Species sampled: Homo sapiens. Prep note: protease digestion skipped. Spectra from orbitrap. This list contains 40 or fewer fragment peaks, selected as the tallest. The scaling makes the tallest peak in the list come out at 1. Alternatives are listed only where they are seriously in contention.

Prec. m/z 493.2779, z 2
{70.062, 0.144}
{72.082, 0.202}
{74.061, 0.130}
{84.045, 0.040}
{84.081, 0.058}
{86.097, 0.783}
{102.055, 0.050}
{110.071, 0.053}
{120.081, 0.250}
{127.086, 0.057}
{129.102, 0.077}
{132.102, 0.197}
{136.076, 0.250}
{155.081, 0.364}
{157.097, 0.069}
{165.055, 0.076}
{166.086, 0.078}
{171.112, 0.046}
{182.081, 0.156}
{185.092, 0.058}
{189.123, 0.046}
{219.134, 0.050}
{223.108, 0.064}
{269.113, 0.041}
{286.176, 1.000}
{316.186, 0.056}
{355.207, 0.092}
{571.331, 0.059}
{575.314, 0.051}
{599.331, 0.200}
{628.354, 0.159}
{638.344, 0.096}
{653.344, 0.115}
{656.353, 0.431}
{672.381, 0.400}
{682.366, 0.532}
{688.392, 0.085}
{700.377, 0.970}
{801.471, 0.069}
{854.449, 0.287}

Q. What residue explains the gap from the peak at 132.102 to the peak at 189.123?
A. Difference 57.021, in line with glycine (G) (residue mass 57.021).

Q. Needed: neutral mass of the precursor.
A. First m/z − 1.00728, then × 2: 984.541 Da.

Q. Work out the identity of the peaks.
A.
- 132.102: y1
- 189.123: y2
- 286.176: y3
- 355.207: b3
- 599.331: b5
- 700.377: b6
- 854.449: b8
- 682.366: b6-H2O
- 74.061: a1
- 171.112: a2
- 571.331: a5
- 672.381: a6
- 127.086: int(PG-CO)
- 155.081: int(PG)
- 86.097: imm(L/I)
- 120.081: imm(F)

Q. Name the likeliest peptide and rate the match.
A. {"TPRPFTPGL": "99%"}

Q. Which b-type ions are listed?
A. b3, b5, b6 and b8.

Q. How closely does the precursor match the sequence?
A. +2.0 ppm, based on a calculated m/z of 493.2769.

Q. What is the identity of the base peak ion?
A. The peak at m/z 286.176 is y3: the last 3 residues (PGL), charge 1+.

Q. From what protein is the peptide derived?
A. Putative uncharacterized protein URB1-AS1 (URB1-AS1, Q96HZ7), residues 38 to 46.